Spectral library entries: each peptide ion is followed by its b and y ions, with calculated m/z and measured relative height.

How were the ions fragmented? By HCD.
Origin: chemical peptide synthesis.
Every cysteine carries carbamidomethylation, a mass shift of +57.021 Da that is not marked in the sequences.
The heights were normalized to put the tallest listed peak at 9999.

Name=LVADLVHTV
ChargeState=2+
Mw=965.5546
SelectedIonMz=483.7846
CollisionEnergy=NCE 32
add_peak(110.071, 9999) <immonium H>
add_peak(356.193, 9047) <y3>
add_peak(754.409, 8778) <y7>
add_peak(213.160, 6259) <b2>
add_peak(683.372, 2246) <y6>
add_peak(455.261, 1686) <y4>
add_peak(118.086, 1620) <y1>
add_peak(853.478, 1617) <y8>
add_peak(399.224, 1185) <b4>
add_peak(568.345, 1124) <y5>
add_peak(219.134, 1019) <y2>
add_peak(284.197, 462) <b3>

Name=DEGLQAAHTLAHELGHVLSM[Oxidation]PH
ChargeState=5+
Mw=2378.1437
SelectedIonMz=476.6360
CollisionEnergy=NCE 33
add_peak(156.077, 9999) <y1>
add_peak(253.130, 6796) <y2>
add_peak(245.077, 3708) <b2>
add_peak(600.281, 3091) <y5>
add_peak(487.197, 2403) <y4>
add_peak(612.977, 1753) <y17 3+>
add_peak(699.349, 1213) <y6>
add_peak(565.619, 1050) <y15 3+>
add_peak(302.098, 1023) <b3>
add_peak(568.282, 956) <y10 2+>
add_peak(418.708, 872) <y7 2+>
add_peak(779.396, 828) <y14 2+>
add_peak(503.761, 732) <y9 2+>
add_peak(636.811, 719) <y11 2+>
add_peak(672.330, 678) <y12 2+>
add_peak(589.298, 673) <y16 3+>
add_peak(447.219, 664) <y8 2+>
add_peak(519.933, 608) <y14 3+>
add_peak(424.877, 574) <y11 3+>
add_peak(728.872, 461) <y13 2+>
add_peak(400.165, 401) <y3>
add_peak(1112.544, 386) <b21 2+>
add_peak(847.925, 383) <y15 2+>
add_peak(693.358, 320) <y19 3+>
add_peak(300.644, 284) <y5 2+>
add_peak(893.430, 248) <y8>
add_peak(415.182, 196) <b4>
add_peak(350.178, 177) <y6 2+>

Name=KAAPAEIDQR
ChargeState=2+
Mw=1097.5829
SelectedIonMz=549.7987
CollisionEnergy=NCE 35
add_peak(303.178, 9999) <y2>
add_peak(828.421, 9691) <y7>
add_peak(970.495, 4689) <y9>
add_peak(899.458, 3945) <y8>
add_peak(175.119, 2546) <y1>
add_peak(271.176, 2462) <b3>
add_peak(796.420, 2424) <b8>
add_peak(414.714, 2406) <y7 2+>
add_peak(450.233, 2024) <y8 2+>
add_peak(731.368, 1647) <y6>
add_peak(531.289, 1022) <y4>
add_peak(660.331, 997) <y5>
add_peak(200.139, 991) <b2>

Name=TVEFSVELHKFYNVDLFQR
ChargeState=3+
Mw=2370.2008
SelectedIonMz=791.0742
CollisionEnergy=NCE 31
add_peak(1086.050, 9999) <y17 2+>
add_peak(201.123, 9457) <b2>
add_peak(1021.528, 6025) <y16 2+>
add_peak(947.994, 4689) <y15 2+>
add_peak(175.119, 3964) <y1>
add_peak(563.330, 3571) <y4>
add_peak(733.881, 3108) <y11 2+>
add_peak(1201.600, 2981) <y9>
add_peak(777.425, 2893) <y6>
add_peak(891.468, 2820) <y7>
add_peak(678.357, 2766) <y5>
add_peak(527.769, 2160) <y8 2+>
add_peak(1054.532, 2042) <y8>
add_peak(330.166, 1822) <b3>
add_peak(854.944, 1734) <y13 2+>
add_peak(665.351, 1595) <y10 2+>
add_peak(450.246, 1490) <y3>

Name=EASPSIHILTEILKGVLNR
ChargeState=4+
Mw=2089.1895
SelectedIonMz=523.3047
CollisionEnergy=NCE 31
add_peak(601.700, 9999) <y16 3+>
add_peak(630.711, 5649) <y17 3+>
add_peak(569.349, 3252) <y15 3+>
add_peak(558.336, 2998) <y5>
add_peak(502.644, 2241) <y13 3+>
add_peak(571.848, 2231) <y10 2+>
add_peak(628.390, 2158) <y11 2+>
add_peak(684.932, 1863) <y12 2+>
add_peak(753.462, 1224) <y13 2+>
add_peak(686.431, 1115) <y6>
add_peak(540.338, 926) <y14 3+>
add_peak(343.719, 786) <y6 2+>
add_peak(853.520, 671) <y15 2+>
add_peak(402.246, 648) <y3>
add_peak(456.803, 492) <y8 2+>
add_peak(201.087, 477) <b2>